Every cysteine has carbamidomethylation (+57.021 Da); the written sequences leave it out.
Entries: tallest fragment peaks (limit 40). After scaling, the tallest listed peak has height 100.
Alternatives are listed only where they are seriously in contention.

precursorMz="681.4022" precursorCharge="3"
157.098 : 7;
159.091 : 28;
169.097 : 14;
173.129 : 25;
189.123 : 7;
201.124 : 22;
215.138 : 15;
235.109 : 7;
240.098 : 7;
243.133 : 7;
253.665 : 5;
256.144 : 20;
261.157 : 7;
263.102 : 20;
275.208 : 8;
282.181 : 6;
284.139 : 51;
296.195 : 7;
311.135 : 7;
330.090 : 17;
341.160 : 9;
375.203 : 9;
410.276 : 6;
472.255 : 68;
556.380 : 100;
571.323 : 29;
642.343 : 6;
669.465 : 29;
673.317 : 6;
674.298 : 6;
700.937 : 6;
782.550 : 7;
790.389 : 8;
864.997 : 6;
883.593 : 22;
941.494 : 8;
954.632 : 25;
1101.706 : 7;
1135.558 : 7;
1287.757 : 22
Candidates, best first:
1. LSIEQALADFATLIPALKK (99%)
Modified residues: none; Chemical formula: C95H160N22O27; Theoretical neutral mass: 2041.1823 Da; Mass error: +1.2 ppm; Precursor neutral mass: 2041.185 Da; Termini: one end was not made by the enzyme; Residues the ladder does not order: L1-S2, E4-A6, A8-D9, P15-L17
Fragment matches: y2 +KK = 275.208 | y5 +PAL = 556.380 | y6 +I = 669.465 | y7 +L = 782.550 | y8 +T = 883.593 | y9 +A = 954.632 | y10 +F = 1101.706 | y12 +AD = 1287.757 | y13++ +L = 700.937 | y16++ +EQA = 864.997 | b2 +LS = 201.124 | b6 = 642.343 | b9 +LAD = 941.494 | b3-H2O = 296.195 | a2 = 173.129 | internal-PA = 169.097 | internal-TL = 215.138 | internal-DF-CO = 235.109 | internal-IE = 243.133 | internal-DF = 263.102 | internal-IPA = 282.181 | internal-PALK = 410.276

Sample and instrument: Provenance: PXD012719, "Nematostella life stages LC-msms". The specimen is from Nematostella vectensis. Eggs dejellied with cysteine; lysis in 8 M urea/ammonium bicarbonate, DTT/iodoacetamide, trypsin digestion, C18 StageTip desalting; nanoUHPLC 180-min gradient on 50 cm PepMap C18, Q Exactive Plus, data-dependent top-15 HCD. Proteins were digested with trypsin. Peaks come from MaxQuant's processed lists, in which most multiply charged fragments are given as 1+.